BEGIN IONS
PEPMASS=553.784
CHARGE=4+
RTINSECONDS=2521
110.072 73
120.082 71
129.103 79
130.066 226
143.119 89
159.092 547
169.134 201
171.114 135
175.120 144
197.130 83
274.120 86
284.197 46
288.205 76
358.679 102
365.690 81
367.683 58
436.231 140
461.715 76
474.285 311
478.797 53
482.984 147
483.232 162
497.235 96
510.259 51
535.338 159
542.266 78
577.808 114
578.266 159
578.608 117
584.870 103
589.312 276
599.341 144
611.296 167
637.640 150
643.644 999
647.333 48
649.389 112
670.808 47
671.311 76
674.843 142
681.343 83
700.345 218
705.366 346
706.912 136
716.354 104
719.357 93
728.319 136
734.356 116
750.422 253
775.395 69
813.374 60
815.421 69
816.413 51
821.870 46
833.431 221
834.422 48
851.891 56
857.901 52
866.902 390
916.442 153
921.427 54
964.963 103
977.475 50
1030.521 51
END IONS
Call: not identified

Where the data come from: Species listed for the study: Nitratidesulfovibrio vulgaris str. Hildenborough and Methanococcus maripaludis S2. Conditions of this sample: material: whole cells; medium: CCMA medium, anaerobic, 37 °C; time: stationary phase. Protease: trypsin. MS instrument: Orbitrap Exploris 480 | fragmentation: HCD.